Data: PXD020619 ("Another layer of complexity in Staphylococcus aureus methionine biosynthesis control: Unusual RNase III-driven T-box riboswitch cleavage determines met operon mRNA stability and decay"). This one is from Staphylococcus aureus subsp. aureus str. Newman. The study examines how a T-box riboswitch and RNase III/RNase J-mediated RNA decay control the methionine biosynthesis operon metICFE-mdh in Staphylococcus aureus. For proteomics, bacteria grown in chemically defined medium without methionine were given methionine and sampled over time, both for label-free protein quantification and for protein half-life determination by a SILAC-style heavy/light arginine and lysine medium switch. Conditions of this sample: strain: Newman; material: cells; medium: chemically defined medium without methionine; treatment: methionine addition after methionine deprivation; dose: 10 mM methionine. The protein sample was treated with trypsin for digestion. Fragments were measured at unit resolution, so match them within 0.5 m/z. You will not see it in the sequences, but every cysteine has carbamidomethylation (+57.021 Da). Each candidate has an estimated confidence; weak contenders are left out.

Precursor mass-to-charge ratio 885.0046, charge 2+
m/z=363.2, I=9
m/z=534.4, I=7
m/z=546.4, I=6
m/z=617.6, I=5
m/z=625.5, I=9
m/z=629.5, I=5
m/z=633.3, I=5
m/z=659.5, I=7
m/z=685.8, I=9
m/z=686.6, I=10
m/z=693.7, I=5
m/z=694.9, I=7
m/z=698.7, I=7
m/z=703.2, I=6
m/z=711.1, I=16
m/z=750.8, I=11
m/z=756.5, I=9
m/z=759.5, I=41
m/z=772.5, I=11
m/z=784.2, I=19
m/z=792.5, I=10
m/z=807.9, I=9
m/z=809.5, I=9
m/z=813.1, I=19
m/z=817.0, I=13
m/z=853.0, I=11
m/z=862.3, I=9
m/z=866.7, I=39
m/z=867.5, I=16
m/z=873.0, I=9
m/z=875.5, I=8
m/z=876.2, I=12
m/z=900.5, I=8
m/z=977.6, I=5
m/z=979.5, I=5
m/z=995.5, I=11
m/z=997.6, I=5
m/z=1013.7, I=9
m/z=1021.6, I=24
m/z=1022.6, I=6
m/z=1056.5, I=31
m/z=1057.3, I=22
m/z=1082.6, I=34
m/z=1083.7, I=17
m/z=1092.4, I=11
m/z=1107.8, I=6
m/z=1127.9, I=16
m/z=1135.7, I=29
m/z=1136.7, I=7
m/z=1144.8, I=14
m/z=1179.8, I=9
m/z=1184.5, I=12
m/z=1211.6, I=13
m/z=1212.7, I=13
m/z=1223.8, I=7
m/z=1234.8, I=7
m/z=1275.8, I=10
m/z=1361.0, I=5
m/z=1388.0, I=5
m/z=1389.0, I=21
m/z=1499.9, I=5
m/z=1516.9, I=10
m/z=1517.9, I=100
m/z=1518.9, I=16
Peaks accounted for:
- 546.4: b4
- 625.5: y5
- 659.5: b5
- 756.5: y6
- 759.5: b12++
- 772.5: b6
- 817.0: y13++
- 876.2: parent-H2O++
- 900.5: b7
- 979.5: y8-H2O
- 997.6: y8
- 1013.7: b8
- 1127.9: b9-NH3
- 1144.8: b9
- 1223.8: y10
- 1275.8: b10
- 1361.0: a11
- 1389.0: b11
- 1499.9: b12-H2O
- 1517.9: b12
- 1518.9: b12 iso1
Best hit: K(+8)R(+10)NEILQLMMLEPK(+8)
Confidence in the match: 0.99
Mods: a heavy SILAC label on K1, a heavy SILAC label on R2 and a heavy SILAC label on K14; Mass error: -0.2 ppm; Explained intensity: 38%; Backbone bonds with an ion: 10 of 13; Species: Staphylococcus aureus; Observed mass: 1767.995 Da; Residues the ladder does not order: R2-E4, P13-K14